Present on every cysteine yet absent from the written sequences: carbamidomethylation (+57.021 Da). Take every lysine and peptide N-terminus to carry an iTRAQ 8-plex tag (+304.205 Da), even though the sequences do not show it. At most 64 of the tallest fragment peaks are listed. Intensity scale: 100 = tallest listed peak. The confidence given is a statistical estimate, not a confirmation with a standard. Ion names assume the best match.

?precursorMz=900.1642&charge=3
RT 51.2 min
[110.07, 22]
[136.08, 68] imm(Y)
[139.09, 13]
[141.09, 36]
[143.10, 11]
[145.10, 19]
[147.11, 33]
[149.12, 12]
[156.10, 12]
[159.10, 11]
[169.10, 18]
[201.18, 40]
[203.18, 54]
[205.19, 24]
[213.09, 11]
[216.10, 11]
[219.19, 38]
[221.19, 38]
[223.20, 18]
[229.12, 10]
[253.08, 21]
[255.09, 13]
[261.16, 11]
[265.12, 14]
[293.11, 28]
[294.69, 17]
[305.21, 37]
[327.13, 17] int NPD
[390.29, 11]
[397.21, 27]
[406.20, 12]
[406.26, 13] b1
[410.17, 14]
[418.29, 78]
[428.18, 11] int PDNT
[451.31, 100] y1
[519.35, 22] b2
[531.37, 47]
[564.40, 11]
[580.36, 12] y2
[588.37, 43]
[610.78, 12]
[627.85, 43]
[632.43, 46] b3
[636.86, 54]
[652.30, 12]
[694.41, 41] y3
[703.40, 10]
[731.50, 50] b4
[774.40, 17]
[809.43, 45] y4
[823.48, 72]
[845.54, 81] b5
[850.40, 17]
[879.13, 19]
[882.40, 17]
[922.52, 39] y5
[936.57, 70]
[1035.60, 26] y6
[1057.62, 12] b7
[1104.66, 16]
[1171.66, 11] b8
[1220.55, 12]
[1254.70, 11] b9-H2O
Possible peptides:
- TLIVNPDNTYEVLIDNEK, probability 0.99
PTMs: only the fixed ones
Molecular formula: C106[13C]14H196N28[15N]2O39
Calculated mass: 2697.4686 Da
Mass error: +0.8 ppm
Termini: one end was not made by the enzyme

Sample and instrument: The origin of the sample is Penaeus vannamei. Recorded for this sample: material: hepatopancreas; treatment: white spot syndrome virus infection; time: 12 h post infection. Proteins were digested with trypsin. The measurements were made on Q Exactive HF.